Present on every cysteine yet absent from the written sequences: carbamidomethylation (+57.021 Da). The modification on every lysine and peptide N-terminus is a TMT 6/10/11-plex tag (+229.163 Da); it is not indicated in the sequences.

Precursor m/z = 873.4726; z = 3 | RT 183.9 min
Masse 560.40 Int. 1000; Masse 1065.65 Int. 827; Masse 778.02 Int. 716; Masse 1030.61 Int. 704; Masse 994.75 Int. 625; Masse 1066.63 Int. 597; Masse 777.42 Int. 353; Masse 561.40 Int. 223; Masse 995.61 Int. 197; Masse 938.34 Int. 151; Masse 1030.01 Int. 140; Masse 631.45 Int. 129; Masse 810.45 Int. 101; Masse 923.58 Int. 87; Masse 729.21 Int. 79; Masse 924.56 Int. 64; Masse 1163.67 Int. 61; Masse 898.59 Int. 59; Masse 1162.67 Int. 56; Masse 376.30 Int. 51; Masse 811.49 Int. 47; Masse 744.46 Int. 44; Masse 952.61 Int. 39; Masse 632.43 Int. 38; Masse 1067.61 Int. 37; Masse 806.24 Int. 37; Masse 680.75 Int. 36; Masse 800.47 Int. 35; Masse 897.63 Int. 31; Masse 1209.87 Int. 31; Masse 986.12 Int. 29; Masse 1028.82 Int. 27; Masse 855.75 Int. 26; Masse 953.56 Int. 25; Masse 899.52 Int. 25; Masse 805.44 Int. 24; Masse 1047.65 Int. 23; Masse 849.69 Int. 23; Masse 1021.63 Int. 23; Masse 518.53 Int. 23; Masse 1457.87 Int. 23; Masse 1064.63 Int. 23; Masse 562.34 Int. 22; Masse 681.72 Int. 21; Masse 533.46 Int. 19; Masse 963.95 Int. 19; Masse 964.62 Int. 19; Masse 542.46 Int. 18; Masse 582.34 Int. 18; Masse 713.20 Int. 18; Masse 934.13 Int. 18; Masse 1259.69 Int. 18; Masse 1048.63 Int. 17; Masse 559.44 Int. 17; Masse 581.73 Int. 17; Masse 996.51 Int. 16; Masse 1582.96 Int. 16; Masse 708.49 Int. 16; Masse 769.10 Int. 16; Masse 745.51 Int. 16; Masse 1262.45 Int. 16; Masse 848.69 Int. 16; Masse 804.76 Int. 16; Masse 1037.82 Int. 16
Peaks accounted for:
y1: 376.30
y3: 560.40
y4: 631.45
y5: 744.46
y11++: 729.21
y12++: 777.42
b4: 708.49
b6: 952.61
b7: 1065.65
b8: 1162.67
b9: 1259.69
b12: 1582.96
b14++: 938.34
b15++: 994.75
b16++: 1030.01
b7-H2O: 1047.65
y3 iso1: 561.40
y4 iso1: 632.43
y5 iso1: 745.51
b6 iso1: 953.56
b7-H2O iso1: 1048.63
b7 iso1: 1066.63
Candidates, best first:
#1 TTYLEDLPPPPEYELAPSK, probability 99%
Mods: only the fixed ones
Molecular formula: C116[13C]8H190N22[15N]2O37
Share of listed intensity explained: 62%
Bonds covered: 10 of 18
From protein: G-rich sequence factor 1 (GRSF1, Q12849)
Location: 123-141
Stretches of unproven order: T1-L4, E5-D6, P10-E12, Y13-E14, P17-S18

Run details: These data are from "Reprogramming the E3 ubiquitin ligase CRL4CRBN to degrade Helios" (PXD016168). The sample derives from Homo sapiens. Digestion of the proteins employed trypsin. The mass spectrometer used was Orbitrap Fusion Lumos, with CID as the fragmentation method. MS2 resolution: low (0.5 m/z tolerance).